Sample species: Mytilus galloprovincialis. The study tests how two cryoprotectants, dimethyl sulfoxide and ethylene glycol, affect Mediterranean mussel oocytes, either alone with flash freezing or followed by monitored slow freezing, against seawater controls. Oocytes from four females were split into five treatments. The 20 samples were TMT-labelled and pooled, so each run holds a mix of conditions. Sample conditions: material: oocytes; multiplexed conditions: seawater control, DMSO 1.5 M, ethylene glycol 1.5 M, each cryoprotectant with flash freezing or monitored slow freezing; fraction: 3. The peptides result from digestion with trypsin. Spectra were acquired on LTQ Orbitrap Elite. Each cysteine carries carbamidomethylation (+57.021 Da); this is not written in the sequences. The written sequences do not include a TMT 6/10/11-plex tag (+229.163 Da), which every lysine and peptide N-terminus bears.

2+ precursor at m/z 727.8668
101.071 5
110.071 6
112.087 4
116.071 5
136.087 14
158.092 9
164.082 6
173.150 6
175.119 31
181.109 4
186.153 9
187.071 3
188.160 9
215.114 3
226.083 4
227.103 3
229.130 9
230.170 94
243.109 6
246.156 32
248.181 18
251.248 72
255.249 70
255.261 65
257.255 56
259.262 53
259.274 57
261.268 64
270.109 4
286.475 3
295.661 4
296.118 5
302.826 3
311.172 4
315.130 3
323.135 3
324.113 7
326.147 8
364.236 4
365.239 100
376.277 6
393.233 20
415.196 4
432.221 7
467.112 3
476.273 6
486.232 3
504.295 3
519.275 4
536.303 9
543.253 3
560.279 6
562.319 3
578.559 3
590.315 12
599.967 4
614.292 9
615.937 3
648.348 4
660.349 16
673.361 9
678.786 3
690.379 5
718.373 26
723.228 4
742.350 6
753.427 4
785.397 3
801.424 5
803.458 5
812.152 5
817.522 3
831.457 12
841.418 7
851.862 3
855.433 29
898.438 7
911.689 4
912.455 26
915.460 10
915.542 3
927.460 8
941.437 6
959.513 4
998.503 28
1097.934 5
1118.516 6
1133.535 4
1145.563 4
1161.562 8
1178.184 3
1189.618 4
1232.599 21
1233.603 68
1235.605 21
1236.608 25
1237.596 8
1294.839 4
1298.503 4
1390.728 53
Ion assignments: 175.119 y1 +R | 246.156 y2 +A | 432.221 y4 +GE | 560.279 y5 +Q | 673.361 y6 +L | 801.424 y7 +Q | 915.460 y8 +N | 393.233 b1 +Y | 158.092 y1-NH3 | 229.130 y2-NH3 | 415.196 y4-NH3 | 543.253 y5-NH3 | 898.438 y8-NH3 | 998.503 y9-CH4SO | 476.273 b2-CH4SO | 590.315 b3-CH4SO | 718.373 b4-CH4SO | 831.457 b5-CH4SO | 959.513 b6-CH4SO | 365.239 a1 | 101.071 immonium Q | 112.087 immonium R-NH3 | 230.170 cleaved tag
Call: YM[+15.9949]NQLQGEAR
Certainty: 0.99
Alternatives: none found
Modifications: oxidation on M2; Molecular formula: C58[13C]4H100N17[15N]O20S; Mass error: +0.3 ppm; Backbone bonds with an ion: 8 of 9; Protein: MICOS complex subunit MIC60 (MGAL_10B032260, A0A8B6F587); Position in protein: 670-679; Protein's organism: Mytilus galloprovincialis; Observed mass: 1453.719 Da; Order not shown by the fragments: G7-E8